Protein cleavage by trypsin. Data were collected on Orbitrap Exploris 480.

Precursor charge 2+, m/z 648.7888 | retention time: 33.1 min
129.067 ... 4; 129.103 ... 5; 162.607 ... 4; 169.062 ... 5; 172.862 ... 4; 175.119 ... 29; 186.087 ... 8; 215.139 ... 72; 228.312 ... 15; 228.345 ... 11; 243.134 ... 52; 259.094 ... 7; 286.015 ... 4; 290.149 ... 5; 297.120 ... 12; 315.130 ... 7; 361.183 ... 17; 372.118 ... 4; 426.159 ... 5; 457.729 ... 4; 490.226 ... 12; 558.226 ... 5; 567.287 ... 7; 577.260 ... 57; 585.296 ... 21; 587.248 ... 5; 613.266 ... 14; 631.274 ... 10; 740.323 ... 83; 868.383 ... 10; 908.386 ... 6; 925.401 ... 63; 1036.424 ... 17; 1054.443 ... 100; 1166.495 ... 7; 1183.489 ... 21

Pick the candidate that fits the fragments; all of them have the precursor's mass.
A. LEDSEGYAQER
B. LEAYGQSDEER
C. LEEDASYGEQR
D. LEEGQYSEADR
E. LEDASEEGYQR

Chosen: D (LEEGQYSEADR). The b and y ions that match come to 4 for A, 4 for B, 5 for C, 11 for D and 5 for E.

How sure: 0.99
Ion assignments: y9 (1054.443); y6 (740.323); a2 (215.139); y8 (925.401); y5 (577.260); b2 (243.134); y1 (175.119); y10 (1183.489); y3 (361.183); y9-H2O (1036.424); internal EGQ-H2O (297.120); y4 (490.226); y7 (868.383); internal GQ (186.087); internal EGQ (315.130); internal EE (259.094); y8-NH3 (908.386); y2 (290.149)